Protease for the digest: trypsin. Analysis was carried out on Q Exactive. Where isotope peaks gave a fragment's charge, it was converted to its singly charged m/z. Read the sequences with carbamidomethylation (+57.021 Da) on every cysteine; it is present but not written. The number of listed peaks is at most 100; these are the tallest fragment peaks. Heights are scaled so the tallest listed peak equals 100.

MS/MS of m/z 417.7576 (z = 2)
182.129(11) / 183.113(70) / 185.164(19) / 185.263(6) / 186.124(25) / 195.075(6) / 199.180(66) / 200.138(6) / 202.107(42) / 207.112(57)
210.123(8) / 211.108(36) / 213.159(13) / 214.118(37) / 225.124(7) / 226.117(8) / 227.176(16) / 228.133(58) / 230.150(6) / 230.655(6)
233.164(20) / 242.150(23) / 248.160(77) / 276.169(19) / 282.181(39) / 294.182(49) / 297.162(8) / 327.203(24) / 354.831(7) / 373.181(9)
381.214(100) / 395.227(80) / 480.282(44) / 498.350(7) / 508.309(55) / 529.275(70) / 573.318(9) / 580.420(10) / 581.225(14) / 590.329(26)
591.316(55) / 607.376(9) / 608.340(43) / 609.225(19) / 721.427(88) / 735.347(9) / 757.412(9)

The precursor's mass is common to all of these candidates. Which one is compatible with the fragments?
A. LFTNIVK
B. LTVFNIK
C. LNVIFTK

Answer: C (LNVIFTK). b and y ions matched to peaks: 1 for A, 1 for B and 7 for C.

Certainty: good
Lower-ranked matches: ILQVSFK (speculative)
Assigned peaks under the best match:
200.138,a2
210.123,b2-H2O
211.108,b2-NH3
228.133,b2
230.150,y2-H2O
248.160,y2
327.203,b3
395.227,y3
508.309,y4
607.376,y5
721.427,y6